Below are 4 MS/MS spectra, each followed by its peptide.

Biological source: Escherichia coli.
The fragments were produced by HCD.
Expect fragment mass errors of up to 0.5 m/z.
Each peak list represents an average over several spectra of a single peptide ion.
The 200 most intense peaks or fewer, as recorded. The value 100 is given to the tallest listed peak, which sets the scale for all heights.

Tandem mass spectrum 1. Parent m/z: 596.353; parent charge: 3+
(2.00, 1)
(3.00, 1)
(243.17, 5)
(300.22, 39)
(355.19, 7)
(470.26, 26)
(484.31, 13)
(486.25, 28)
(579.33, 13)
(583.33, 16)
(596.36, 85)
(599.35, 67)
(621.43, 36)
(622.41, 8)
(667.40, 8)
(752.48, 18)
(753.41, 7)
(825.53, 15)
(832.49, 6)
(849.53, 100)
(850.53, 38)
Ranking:
  IIDGAELLIPMAGL(+6)INK, very likely
Modifications: a heavy SILAC label on L14
Elemental formula: C75[13C]6H141N19O23S
Peaks accounted for:
243.17 y2-18
300.22 b6^2
470.26 b5
599.35 b6
621.43 y6
622.41 y6 isotope
752.48 y7
753.41 y7 isotope
825.53 b8
832.49 y8-17
849.53 y8
850.53 y8 isotope

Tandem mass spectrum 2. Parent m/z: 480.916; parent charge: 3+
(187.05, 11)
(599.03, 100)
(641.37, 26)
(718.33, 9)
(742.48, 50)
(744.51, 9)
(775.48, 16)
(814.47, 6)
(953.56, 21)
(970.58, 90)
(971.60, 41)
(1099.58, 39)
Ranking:
  DEPELDTQLRPK, very likely
Modifications: none
Elemental formula: C61H101N17O23
Peaks accounted for:
599.03 y10^2
641.37 y5
742.48 y6
953.56 y8-17
970.58 y8
971.60 y8 isotope
1099.58 y9

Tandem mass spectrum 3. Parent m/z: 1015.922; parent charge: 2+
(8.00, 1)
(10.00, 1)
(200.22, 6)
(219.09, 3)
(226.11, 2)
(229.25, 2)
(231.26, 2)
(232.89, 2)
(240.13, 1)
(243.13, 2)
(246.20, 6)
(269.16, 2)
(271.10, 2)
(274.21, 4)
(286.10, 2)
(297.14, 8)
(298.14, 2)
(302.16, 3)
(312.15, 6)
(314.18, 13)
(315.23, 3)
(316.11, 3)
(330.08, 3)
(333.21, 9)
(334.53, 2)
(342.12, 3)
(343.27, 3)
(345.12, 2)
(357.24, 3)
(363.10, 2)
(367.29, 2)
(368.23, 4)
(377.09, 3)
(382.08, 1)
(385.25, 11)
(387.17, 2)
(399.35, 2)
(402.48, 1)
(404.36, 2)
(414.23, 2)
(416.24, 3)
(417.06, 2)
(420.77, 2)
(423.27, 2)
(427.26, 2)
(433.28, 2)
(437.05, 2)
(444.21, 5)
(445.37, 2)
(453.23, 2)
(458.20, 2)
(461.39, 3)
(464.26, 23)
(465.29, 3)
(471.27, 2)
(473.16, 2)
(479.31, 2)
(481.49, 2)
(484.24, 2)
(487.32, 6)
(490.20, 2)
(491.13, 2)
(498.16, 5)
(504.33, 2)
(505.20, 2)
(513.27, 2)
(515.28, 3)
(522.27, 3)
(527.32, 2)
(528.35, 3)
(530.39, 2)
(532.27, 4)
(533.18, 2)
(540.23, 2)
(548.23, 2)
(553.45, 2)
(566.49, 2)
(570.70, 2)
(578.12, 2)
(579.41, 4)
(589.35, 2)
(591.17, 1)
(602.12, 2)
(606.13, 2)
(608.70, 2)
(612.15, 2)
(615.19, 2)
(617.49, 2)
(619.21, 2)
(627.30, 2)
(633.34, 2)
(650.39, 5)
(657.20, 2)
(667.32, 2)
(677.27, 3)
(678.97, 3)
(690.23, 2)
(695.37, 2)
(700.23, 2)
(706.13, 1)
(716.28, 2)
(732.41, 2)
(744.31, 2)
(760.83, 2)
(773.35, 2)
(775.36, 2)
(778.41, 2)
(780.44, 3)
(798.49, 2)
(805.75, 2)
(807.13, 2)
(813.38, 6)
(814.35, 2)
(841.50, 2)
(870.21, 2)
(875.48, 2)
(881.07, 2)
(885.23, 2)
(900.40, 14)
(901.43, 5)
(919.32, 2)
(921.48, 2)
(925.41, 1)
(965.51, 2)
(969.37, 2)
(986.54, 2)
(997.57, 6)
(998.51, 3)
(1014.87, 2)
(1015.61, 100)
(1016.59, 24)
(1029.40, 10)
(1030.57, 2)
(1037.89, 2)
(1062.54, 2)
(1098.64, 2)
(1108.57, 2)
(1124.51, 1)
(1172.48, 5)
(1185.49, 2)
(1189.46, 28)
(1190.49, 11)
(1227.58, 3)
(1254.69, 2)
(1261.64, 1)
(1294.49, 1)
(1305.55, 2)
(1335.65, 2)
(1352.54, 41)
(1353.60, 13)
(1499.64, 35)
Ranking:
  AQNAFFYC(cam)ESYADSMAR, near certain
Modifications: carbamidomethylation on C8
Elemental formula: C88H123N23O29S2
Peaks accounted for:
200.22 b2
246.20 y2
286.10 a3
297.14 b3-17
314.18 b3
357.24 a4
367.29 b4-18
368.23 b4-17
385.25 b4
464.26 y4
465.29 y4 isotope
504.33 a5
532.27 b5
579.41 y5
633.34 y6-17
650.39 y6
813.38 y7
814.35 y7 isotope
900.40 y8
901.43 y8 isotope
1029.40 y9
1030.57 y9 isotope
1172.48 y10-17
1189.46 y10
1190.49 y10 isotope
1352.54 y11
1353.60 y11 isotope
1499.64 y12

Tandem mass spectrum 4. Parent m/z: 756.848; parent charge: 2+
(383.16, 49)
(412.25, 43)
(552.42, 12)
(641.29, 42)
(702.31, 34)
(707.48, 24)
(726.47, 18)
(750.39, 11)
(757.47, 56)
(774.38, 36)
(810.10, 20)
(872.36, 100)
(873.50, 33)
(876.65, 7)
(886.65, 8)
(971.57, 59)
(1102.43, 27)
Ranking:
  Q(pyro)ADLMVVAGTC(mmts)FTK, very likely
Modifications: cyclisation to pyroglutamate on Q1 and methylthio (MMTS) blocking on C11
Elemental formula: C65H105N15O20S3
Peaks accounted for:
383.16 a4
641.29 b6
702.31 y6
872.36 y8
873.50 y8 isotope
971.57 y9
1102.43 y10